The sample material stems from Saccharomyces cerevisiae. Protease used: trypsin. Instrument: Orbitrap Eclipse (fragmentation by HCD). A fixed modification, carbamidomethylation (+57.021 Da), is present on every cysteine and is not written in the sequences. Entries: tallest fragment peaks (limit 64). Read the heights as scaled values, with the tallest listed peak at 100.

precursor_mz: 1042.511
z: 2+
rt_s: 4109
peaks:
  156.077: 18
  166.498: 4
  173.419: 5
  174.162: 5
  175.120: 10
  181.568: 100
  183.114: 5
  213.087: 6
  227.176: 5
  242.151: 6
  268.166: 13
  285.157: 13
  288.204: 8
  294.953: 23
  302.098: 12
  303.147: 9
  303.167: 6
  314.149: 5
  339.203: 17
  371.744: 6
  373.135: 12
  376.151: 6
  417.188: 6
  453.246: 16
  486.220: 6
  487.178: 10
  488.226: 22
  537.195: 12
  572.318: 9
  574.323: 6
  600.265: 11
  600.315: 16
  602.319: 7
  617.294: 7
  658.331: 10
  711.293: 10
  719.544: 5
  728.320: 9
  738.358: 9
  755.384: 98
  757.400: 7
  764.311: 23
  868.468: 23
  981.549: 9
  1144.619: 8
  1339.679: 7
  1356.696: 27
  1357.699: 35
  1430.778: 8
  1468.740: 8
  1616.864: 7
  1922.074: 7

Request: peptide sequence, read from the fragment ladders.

Given a precursor m/z of 1042.511 and a charge of 2+, the neutral mass equals 2083.007 Da.

The y series goes from the C-terminus, and its starting value is water plus a proton (19.018):
y1 156.077: +137.059 = H
y2 303.147: +147.070 = F
y3 417.188: +114.041 = N
y4 488.226: +71.038 = A
y(n) 658.331: +170.105 = possibly A + V, or G + L/I
y(n) 755.384: +97.053 = P
y(n) 868.468: +113.084 = L/I
y(n) 981.549: +113.081 = L/I
y(n) 1144.619: +163.070 = Y
y(n) 1356.696: +212.077 = possibly D + P
Last y ion to whole peptide (MH+): 727.32 = a gap, left open

From a start of one proton (1.007), the b ions read from the N-terminal end:
b(n) 486.220: +485.213 = a gap, left open
b(n) 600.265: +114.045 = N
b(n) 728.320: +128.055 = Q

The steps fix [gap 485.213]NQ[gap 212.077]YLLP[gap 170.105]ANFH, where a mass stands for residues that they leave open. Any L could be I.

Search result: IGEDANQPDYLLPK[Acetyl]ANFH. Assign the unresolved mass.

IGEDA weighs 485.212, for the gap of 485.213.
PD weighs 212.080, for the gap of 212.077.
K[Acetyl] weighs 170.106, for the gap of 170.105.
Calculated mass 2083.001 Da; observed 2083.007 Da.

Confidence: 99%
Annotation: 755.384 (y6), 1357.699 (y11 13C), 1356.696 (y11), 868.468 (y7), 488.226 (y4), 156.077 (y1), 339.203 (int PK[Acetyl]A), 600.315 (int PK[Acetyl]ANF), 453.246 (int PK[Acetyl]AN), 302.098 (int GED), 373.135 (int GEDA), 600.265 (b6), 711.293 (b7-NH3), 658.331 (y5), 738.358 (y6-NH3), 981.549 (y8), 303.147 (y2), 728.320 (b7), 1144.619 (y9), 602.319 (int PDYLL), 1339.679 (y11-NH3), 486.220 (b5), 417.188 (y3), 376.151 (int PDY), 314.149 (int ANQ)